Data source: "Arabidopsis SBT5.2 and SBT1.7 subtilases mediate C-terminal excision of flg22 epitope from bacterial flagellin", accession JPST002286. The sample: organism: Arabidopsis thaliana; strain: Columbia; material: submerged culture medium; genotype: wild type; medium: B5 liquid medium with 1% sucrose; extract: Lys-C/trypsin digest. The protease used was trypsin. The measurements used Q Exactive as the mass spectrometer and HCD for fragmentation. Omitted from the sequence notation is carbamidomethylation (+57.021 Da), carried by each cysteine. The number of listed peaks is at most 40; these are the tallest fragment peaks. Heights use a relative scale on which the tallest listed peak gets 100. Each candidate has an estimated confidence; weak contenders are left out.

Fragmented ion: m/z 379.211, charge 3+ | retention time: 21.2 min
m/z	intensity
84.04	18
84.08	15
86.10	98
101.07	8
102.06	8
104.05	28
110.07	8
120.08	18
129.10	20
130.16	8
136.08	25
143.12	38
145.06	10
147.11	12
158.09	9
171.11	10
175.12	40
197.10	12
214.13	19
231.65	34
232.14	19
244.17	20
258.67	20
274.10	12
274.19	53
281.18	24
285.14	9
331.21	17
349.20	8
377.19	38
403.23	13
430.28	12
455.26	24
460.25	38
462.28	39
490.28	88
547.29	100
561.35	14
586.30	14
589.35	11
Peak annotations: y1 +R at 175.12, y2 +V at 274.19, y3 +E at 403.23, y4 +G at 460.25, y5 +S at 547.29, b2 +GR at 214.13, b3 +Y at 377.19, b4 +L at 490.28, b5 +V at 589.35, y1-NH3 at 158.09, b2-NH3 at 197.10, a3 at 349.20, a4 at 462.28, a5 at 561.35, int. SG at 145.06, int. SGE at 274.10, imm E-H2O at 84.04, imm L/I at 86.10, imm E at 102.06, imm Y at 136.08
Best match: GRYLVSGEVR 99%
Intensity explained: 65%; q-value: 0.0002